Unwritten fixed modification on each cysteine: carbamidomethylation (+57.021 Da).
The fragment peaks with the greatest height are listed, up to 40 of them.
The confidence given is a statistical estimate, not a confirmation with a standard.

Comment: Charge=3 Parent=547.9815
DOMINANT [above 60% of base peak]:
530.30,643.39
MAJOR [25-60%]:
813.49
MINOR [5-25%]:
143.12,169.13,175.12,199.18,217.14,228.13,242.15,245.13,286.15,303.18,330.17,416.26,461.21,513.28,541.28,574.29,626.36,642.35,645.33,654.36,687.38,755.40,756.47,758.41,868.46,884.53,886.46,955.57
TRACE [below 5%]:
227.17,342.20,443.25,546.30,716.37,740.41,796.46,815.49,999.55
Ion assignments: 175.12: y1; 303.18: y2; 416.26: y3; 530.30: y4; 643.39: y5; 756.47: y6; 813.49: y7; 884.53: y8; 955.57: y9; 245.13: b2; 461.21: b4; 574.29: b5; 687.38: b6; 758.41: b7; 886.46: b9; 999.55: b10; 286.15: y2-NH3; 513.28: y4-NH3; 626.36: y5-NH3; 796.46: y7-NH3; 740.41: b7-H2O; 868.46: b9-H2O; 217.14: a2; 546.30: a5; 199.18: int LL-CO; 227.17: int LL; 228.13: int LN; 242.15: int LQ; 330.17: int TDL; 342.20: int DLL; 443.25: int TDLL
Top hit: IMTDLLAAGLLNLQR (prob. 99%)
Modified residues: none | Elemental formula: C72H128N20O21S | Mass error: -3.5 ppm | Explained intensity: 88% | Species: Homo sapiens

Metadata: Sample species: Homo sapiens. Enzyme used for proteolysis: trypsin. Fragmentation by HCD.